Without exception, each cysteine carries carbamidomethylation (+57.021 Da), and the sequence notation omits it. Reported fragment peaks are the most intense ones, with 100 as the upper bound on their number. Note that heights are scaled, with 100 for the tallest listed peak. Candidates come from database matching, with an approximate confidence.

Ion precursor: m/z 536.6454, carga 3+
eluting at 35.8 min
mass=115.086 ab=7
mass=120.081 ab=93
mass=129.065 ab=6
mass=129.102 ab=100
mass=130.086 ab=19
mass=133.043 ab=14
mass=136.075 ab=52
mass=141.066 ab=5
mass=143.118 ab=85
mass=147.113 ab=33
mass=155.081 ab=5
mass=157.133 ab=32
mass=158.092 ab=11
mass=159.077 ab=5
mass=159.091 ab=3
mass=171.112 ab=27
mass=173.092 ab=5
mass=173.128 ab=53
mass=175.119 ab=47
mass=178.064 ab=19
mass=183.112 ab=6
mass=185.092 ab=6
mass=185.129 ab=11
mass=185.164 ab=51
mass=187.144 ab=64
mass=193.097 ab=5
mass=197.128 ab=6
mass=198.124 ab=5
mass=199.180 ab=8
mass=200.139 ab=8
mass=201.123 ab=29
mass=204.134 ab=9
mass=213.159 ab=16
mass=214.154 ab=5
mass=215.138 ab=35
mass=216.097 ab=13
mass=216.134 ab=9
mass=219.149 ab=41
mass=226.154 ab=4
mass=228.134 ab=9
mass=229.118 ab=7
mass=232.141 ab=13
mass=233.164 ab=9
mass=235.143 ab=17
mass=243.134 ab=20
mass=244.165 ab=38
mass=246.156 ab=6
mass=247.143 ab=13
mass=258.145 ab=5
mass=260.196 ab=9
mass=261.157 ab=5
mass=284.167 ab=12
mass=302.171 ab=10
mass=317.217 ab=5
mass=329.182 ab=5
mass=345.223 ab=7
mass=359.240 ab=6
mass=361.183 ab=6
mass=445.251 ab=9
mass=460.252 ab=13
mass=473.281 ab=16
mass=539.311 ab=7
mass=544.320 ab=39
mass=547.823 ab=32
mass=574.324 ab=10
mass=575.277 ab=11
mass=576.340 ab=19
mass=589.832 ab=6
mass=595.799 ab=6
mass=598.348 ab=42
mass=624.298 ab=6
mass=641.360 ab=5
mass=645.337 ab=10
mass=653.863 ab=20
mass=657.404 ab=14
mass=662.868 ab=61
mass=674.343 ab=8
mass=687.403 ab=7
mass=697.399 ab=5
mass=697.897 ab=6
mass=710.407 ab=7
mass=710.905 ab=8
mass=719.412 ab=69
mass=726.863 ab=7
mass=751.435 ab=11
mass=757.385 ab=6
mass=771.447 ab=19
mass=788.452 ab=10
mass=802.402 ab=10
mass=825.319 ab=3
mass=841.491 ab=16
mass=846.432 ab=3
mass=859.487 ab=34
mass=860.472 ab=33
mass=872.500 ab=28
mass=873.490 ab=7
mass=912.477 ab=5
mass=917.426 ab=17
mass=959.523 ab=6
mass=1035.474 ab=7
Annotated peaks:
175.119 y1+
359.240 y3+
841.491 y8+
547.823 y10++
598.348 y11++
662.868 y12++
719.412 y13++
171.112 b2+
158.092 y1-NH3+
539.311 y10-NH3++
589.832 y11-NH3++
653.863 y12-H2O++
710.407 y13-H2O++
143.118 a2+
329.182 NTI internal
710.905 y13-H2O++ isotope
Peptide matches:
#1 AVIETPRGPNTIAIR (99%)
Calculated monoisotopic mass: 1606.9155 Da | Precursor mass error: -0.7 ppm | Intensity explained: 25% | Backbone bonds with an ion: 7 of 14 | Neutral mass: 1606.914 Da | Order not shown by the fragments: A1-V2, P6-R7, G8-I12, A13-I14
Likely co-fragmented peptide: VFLDSKDQVDVEGR (3+), giving y2+ 232.141, b2+ 247.143, y3+ 361.183, y4+ 460.252, y5+ 575.277, y6+ 674.343, y7+ 802.402, y8+ 917.426

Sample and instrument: Biological source: Phaeodactylum tricornutum. Sample details: material: cells. Cleavage enzyme: trypsin. Measurements were performed with Q Exactive Plus as the instrument.